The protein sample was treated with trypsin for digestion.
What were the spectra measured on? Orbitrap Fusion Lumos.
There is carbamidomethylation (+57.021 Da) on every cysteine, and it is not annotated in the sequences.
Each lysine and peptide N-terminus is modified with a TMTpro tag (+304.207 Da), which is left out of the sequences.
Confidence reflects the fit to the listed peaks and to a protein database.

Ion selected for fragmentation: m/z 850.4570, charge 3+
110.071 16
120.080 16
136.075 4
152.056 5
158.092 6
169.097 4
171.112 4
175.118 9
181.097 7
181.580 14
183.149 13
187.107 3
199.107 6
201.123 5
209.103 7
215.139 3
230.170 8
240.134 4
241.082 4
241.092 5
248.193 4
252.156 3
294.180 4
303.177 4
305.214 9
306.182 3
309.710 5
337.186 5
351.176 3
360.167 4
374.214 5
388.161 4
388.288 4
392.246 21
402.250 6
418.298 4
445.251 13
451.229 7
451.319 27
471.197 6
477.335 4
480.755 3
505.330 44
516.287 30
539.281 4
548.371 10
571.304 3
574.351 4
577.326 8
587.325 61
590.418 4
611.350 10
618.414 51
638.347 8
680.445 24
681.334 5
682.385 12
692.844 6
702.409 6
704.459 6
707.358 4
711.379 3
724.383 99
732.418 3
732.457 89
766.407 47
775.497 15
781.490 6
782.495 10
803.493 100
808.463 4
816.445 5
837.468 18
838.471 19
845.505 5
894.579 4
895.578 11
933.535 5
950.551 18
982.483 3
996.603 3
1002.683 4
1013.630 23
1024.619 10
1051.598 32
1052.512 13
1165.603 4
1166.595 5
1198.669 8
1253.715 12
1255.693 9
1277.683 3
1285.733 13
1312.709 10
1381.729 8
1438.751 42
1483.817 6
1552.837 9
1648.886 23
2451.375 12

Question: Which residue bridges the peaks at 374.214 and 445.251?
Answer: The match is alanine (A): gap 71.037, residue mass 71.037.

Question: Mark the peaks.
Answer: 175.12 [y_1 +R]; 303.18 [y_3 +AG]; 374.21 [y_4 +A]; 445.25 [y_5 +A]; 516.29 [y_6 +A]; 587.33 [y_7 +A]; 724.38 [y_8 +H]; 837.47 [y_9 +L]; 950.55 [y_10 +L]; 1051.60 [y_11 +T]; 1198.67 [y_12 +F]; 1255.69 [y_13 +G]; 1312.71 [y_14 +G]; 392.25 [b_1 +S]; 505.33 [b_2 +L]; 618.41 [b_3 +L]; 732.46 [b_4 +N]; 803.49 [b_5 +A]; 1013.63 [b_7 +PL]; 158.09 [y_1-NH3]; 707.36 [y_8-NH3]; 1381.73 [y_15-H3PO4]; 1438.75 [y_16-H3PO4]; 1648.89 [y_18-H3PO4]; 996.60 [b_7-NH3]; 1253.72 [b_11-H3PO4]; 477.34 [a_2]; 590.42 [a_3]; 704.46 [a_4]; 775.50 [a_5]; 169.10 [int. AP]; 171.11 [int. LG]; 209.10 [int. HA]; 215.14 [int. TL]; 351.18 [int. HAAA]; 110.07 [immonium H]; 120.08 [immonium F]; 305.21 [whole tag]; 838.47 [y_9 iso1]

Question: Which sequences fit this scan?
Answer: {"SLLNAPLGS[+79.9663]GGFTLLHAAAAAGR": 0.99}
Probable co-eluting peptide: M[+15.9949]SVQPTVSLGGFEITPPVVLR (3+, m/z 849.81): 539.28 [b_2]; 638.35 [b_3]; 680.45 [y_6]; 766.41 [b_4]; 781.49 [y_7]; 894.58 [y_8]